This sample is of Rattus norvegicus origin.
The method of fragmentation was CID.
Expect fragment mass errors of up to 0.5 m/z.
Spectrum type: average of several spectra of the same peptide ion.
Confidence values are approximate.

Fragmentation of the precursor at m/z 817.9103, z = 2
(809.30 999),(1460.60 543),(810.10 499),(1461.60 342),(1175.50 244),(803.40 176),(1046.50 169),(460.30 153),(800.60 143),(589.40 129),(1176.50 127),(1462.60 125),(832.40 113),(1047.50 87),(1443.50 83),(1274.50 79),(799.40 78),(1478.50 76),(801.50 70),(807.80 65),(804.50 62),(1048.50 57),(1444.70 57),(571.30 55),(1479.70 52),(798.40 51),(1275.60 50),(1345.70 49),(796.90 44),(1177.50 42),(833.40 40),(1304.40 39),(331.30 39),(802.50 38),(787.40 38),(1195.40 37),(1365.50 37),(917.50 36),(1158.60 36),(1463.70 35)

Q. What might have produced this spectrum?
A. RIGIFSENEEVADR [confident]

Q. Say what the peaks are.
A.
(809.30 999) parent-H2O++,(1460.60 543) b_13,(810.10 499) n/a,(1461.60 342) b_13 M+1,(1175.50 244) b_10,(803.40 176) b_7,(1046.50 169) b_9,(460.30 153) y_4,(800.60 143) n/a,(589.40 129) y_5,(1176.50 127) b_10 M+1,(1462.60 125) n/a,(832.40 113) y_7,(1047.50 87) b_9 M+1,(1443.50 83) b_13-NH3,(1274.50 79) b_11,(799.40 78) n/a,(1478.50 76) y_13,(801.50 70) n/a,(807.80 65) n/a,(804.50 62) b_7 M+1,(1048.50 57) n/a,(1444.70 57) b_13-NH3 M+1,(571.30 55) y_5-H2O,(1479.70 52) y_13 M+1,(798.40 51) n/a,(1275.60 50) b_11 M+1,(1345.70 49) b_12,(796.90 44) n/a,(1177.50 42) n/a,(833.40 40) y_7 M+1,(1304.40 39) n/a,(331.30 39) n/a,(802.50 38) n/a,(787.40 38) n/a,(1195.40 37) y_10,(1365.50 37) y_12,(917.50 36) b_8,(1158.60 36) b_10-NH3,(1463.70 35) n/a

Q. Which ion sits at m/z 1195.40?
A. At m/z 1195.40 the ion is y_10, which denotes the last 10 residues (FSENEEVADR), charge 1+.

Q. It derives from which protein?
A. Sarcoplasmic/endoplasmic reticulum calcium ATPase 1 (Atp2a1, Q64578), residues 638 to 651.

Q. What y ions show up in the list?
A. y4, y5, y7, y10, y12 and y13.